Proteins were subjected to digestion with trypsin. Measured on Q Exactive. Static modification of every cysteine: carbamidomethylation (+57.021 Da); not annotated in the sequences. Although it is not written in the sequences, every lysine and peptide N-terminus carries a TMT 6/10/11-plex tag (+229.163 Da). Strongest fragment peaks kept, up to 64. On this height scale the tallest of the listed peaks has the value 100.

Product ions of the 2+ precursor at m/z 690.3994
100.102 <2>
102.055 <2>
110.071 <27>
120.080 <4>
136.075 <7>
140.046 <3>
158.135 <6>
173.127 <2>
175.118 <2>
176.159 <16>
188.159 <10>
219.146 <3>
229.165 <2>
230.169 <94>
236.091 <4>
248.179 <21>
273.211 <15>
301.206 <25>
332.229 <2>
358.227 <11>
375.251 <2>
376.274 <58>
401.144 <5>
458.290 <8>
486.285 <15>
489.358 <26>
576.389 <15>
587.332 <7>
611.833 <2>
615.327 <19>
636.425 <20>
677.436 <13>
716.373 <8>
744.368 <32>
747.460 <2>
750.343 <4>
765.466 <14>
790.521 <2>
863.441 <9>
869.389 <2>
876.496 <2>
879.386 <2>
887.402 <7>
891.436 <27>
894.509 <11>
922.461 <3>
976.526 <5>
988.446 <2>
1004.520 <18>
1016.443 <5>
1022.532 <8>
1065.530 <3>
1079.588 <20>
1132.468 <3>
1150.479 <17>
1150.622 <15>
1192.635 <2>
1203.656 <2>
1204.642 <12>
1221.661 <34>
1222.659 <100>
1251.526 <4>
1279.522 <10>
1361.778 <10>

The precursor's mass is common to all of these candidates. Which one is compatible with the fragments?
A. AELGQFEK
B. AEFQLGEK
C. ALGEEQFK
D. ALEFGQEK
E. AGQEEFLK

(E)
Matched b and y ions: 4 for A, 4 for B, 4 for C, 4 for D and 13 for E.

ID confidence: 0.99
Peak labels: {"intact tag": 230.169, "y1": 376.274, "b5": 744.368, "b6": 891.436, "y2": 489.358, "b1": 301.206, "y3": 636.425, "y7": 1079.588, "b4": 615.327, "b7": 1004.520, "a1": 273.211, "b3": 486.285, "y4": 765.466, "y5": 894.509, "b2": 358.227, "a6": 863.441, "a3": 458.290, "a5": 716.373, "a4": 587.332, "a7": 976.526, "imm(F)": 120.080, "imm(E)": 102.055, "y4-H2O": 747.460, "y5-H2O": 876.496}